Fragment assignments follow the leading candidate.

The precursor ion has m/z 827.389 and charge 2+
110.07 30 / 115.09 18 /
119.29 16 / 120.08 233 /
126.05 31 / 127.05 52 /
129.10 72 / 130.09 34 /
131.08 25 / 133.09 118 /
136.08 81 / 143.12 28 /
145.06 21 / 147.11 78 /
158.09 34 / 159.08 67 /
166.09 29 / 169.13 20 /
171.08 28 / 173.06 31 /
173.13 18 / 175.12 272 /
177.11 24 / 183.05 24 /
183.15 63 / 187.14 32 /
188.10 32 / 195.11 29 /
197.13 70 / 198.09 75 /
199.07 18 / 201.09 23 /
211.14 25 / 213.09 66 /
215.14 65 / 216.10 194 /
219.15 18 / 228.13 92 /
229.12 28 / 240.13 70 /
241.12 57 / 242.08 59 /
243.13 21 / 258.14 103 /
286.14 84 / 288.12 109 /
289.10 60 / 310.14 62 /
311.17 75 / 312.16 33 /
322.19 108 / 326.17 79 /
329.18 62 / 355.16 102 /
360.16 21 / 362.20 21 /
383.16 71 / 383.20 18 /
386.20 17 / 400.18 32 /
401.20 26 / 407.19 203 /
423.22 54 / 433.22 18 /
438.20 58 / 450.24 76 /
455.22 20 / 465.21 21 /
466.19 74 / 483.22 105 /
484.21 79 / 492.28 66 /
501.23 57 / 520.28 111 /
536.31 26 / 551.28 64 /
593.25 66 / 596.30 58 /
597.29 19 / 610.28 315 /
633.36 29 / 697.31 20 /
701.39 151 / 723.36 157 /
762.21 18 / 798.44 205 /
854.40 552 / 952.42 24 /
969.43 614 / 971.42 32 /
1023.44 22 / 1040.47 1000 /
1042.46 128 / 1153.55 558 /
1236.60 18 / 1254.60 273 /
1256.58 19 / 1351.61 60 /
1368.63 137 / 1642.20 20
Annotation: y1 = 175.12, y2 = 322.19, y3 = 450.24, y4 = 610.28, y5 = 723.36, y6 = 854.40, y7 = 969.43, y8 = 1040.47, y9 = 1153.55, y10 = 1254.60, y11 = 1368.63, b2 = 173.06, b3 = 286.14, b4 = 400.18, b5 = 501.23, y1-NH3 = 158.09, y3-NH3 = 433.22, y4-NH3 = 593.25, y8-NH3 = 1023.44, y10-H2O = 1236.60, y11-NH3 = 1351.61, b4-NH3 = 383.16, b5-H2O = 483.22, b5-NH3 = 484.21, b6-H2O = 596.30, b6-NH3 = 597.29, a2 = 145.06, a3 = 258.14, int TL-CO = 187.14, int NT-CO = 188.10, int TL-H2O = 197.13, int NT-H2O = 198.09, int TL = 215.14, int NT = 216.10, int LN = 228.13, int C(+57.02)Q = 289.10, int LNT-H2O = 311.17, int LNT = 329.18, int DMI = 360.16, int GLNT = 386.20, imm F = 120.08
Peptide: N(+0.98)GLNTLADMIC(+57.02)QFR
Reliability: 95%
Modified residues: deamidation on N1 and carbamidomethylation on C11 | Calculated mass: 1652.7651 Da | Explained intensity: 66% | Cleavages seen: 12 of 13 | Neutral mass: 1652.763 Da | Stretches of unproven order: N1-G2

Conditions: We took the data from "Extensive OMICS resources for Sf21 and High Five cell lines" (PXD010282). Species listed for the study: Spodoptera frugiperda and Trichoplusia ni. Conditions of this sample: strain: Sf21; material: cells; extract: tryptic peptides, high pH reversed-phase prefractionated; method: MaxQuant Andromeda peak list, HCD FTMS. Digestion enzyme: trypsin. The software merged each recognised isotope cluster into one peak at charge 1.